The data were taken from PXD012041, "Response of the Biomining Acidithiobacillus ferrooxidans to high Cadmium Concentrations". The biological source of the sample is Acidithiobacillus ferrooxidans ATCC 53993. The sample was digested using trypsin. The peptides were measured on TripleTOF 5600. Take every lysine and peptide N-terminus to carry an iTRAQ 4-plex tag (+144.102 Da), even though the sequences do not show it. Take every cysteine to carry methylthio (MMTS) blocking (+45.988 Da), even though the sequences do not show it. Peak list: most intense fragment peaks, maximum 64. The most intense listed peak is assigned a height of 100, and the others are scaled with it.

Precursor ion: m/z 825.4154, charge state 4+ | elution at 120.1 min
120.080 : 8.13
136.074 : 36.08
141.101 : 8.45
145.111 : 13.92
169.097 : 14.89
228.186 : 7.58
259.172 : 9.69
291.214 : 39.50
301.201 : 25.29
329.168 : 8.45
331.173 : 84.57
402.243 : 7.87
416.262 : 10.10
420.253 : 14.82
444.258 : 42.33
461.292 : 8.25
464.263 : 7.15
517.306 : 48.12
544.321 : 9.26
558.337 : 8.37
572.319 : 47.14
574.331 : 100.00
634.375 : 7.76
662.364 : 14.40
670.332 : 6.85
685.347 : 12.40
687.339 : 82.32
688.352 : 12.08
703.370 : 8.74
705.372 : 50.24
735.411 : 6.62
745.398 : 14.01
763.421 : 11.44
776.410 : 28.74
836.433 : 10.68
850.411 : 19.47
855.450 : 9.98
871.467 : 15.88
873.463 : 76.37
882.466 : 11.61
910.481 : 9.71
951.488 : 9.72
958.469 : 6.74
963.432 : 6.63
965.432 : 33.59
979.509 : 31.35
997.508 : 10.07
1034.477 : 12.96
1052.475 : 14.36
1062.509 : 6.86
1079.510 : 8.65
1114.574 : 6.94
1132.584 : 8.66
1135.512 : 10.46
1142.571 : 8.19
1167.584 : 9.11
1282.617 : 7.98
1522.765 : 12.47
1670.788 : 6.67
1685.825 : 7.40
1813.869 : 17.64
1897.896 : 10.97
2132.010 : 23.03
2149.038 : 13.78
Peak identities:
y1: 291.214
y2: 420.253
y3: 517.306
y4: 574.331
y5: 705.372
y6: 776.410
y7: 873.463
b2: 331.173
b3: 444.258
b4: 572.319
b5: 687.339
b6: 850.411
b7: 965.432
b8: 1052.475
b11: 1522.765
b12: 1685.825
b14^2+: 958.469
y2-H2O: 402.243
y5-NH3: 688.352
y7-H2O: 855.450
y9-NH3: 1132.584
b9-H2O: 1135.512
b14-H2O: 1897.896
b16-H2O: 2132.010
a3: 416.262
a4: 544.321
PA-CO internal: 141.101
PA internal: 169.097
STPK internal: 558.337
PKYE internal: 662.364
PKYETF internal: 910.481
immonium F: 120.080
immonium Y: 136.074
Potential peptides:
1. ADIQDYDSTPKYETFSYLPAMGPEK (0.99)
Mods: only the fixed ones
Molecular formula: C141[13C]9H224N31[15N]3O47S
Theoretical neutral mass: 3297.6117 Da
Mass error: +6.3 ppm
Explained intensity: 73%
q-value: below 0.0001
Taxon: Acidithiobacillus ferrooxidans
Measured neutral mass: 3297.632 Da